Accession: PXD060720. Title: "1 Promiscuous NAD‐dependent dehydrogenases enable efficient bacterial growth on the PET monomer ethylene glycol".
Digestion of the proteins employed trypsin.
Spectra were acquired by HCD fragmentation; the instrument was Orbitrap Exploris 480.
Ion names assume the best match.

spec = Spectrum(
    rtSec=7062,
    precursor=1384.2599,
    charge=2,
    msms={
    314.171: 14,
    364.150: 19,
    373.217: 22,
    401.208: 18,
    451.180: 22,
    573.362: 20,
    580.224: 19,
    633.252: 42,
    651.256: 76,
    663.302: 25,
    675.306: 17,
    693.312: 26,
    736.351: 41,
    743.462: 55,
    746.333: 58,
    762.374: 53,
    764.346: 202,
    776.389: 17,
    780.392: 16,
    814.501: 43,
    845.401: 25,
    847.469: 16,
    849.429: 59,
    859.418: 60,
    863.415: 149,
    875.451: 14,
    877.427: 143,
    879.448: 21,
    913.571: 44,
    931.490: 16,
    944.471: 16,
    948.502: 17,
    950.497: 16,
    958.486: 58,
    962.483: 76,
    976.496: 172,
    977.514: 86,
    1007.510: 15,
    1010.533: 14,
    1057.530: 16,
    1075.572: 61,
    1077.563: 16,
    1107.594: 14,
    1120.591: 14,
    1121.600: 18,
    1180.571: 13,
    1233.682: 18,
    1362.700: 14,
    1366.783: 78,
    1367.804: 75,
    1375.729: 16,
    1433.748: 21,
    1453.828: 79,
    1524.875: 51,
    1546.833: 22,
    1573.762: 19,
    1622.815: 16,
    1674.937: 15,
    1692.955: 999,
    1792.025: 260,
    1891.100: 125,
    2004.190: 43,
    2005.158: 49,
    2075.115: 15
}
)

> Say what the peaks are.
573.362 y5, 743.462 y7, 814.501 y8, 913.571 y9, 1366.783 y13, 1453.828 y14, 1524.875 y15, 1692.955 y17, 1792.025 y18, 1891.100 y19, 2004.190 y20, 401.208 b4, 693.312 b6, 764.346 b7, 877.427 b8, 976.496 b9, 1075.572 b10, 1674.937 y17-18, 675.306 b6-18, 746.333 b7-18, 859.418 b8-18, 958.486 b9-18, 736.351 a7, 948.502 a9, 1375.729 parent-17(2+), 314.171 int. EAI, 364.150 int. YEA, 451.180 int. TGEY

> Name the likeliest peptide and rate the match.
LTGEYEAIVVPAASPIQDVAGLIEALK
Confidence in the match: high, 99%

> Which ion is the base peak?
m/z 1692.955 is y17: the last 17 residues (PAASPIQDVAGLIEALK), charge 1+.

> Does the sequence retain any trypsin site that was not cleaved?
There are none.

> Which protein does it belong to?
Uncharacterized protein UPF0065 (Pden_0308, A1AYS8), residues 111 to 137.

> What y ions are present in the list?
y5, y7, y8, y9, y13, y14, y15, y17, y18, y19 and y20.